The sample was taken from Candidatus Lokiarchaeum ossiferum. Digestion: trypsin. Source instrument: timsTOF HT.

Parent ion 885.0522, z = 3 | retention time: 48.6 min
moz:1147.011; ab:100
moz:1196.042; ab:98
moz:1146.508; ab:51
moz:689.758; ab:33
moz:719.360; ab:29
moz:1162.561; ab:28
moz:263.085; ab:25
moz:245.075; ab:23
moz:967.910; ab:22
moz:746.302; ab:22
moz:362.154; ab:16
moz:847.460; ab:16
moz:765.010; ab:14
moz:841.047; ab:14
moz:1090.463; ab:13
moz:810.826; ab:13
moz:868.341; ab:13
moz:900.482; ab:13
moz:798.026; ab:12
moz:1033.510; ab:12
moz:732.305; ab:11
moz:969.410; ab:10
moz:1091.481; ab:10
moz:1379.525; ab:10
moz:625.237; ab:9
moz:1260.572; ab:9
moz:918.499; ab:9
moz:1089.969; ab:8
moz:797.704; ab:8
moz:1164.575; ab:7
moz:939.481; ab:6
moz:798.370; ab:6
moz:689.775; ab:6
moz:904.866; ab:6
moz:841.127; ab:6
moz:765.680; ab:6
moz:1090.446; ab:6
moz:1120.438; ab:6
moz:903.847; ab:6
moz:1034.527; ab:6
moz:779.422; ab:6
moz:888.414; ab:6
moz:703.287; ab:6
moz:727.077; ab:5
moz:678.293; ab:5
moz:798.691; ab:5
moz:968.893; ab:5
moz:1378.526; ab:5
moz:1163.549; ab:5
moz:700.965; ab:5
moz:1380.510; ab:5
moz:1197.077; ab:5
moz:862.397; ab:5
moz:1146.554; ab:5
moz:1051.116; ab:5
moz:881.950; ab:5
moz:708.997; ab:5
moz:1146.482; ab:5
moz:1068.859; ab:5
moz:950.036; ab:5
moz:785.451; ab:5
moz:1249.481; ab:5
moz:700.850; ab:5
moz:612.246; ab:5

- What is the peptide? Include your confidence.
  1. SEDSDKEDVDEEIEDAKPFLVED 99%

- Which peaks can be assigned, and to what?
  [(245.075, "y(2)-H2O"), (263.085, "y(2)"), (362.154, "y(3)"), (625.237, "b(11)^2"), (689.758, "b(12)^2"), (719.360, "y(6)"), (746.302, "b(13)^2"), (810.826, "b(14)^2"), (847.460, "y(7)"), (868.341, "b(15)^2"), (900.482, "y(8)-H2O"), (903.847, "b(16)^2"), (918.499, "y(8)"), (967.910, "b(17)^2"), (1033.510, "y(9)"), (1089.969, "b(19)^2"), (1090.463, "b(19)^2+i"), (1120.438, "b(10)"), (1146.508, "b(20)^2"), (1147.011, "b(20)^2+i"), (1162.561, "y(10)"), (1196.042, "b(21)^2"), (1249.481, "b(11)"), (1260.572, "b(22)^2"), (1378.526, "b(12)")]

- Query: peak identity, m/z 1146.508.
  mz=1146.508; ion=b(20)^2; description=the first 20 residues (SEDSDKEDVDEEIEDAKPFL), charge 2+

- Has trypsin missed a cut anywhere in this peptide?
  Missed sites: 1, after K6.

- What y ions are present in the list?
  y2, y3, y6, y7, y8, y9 and y10.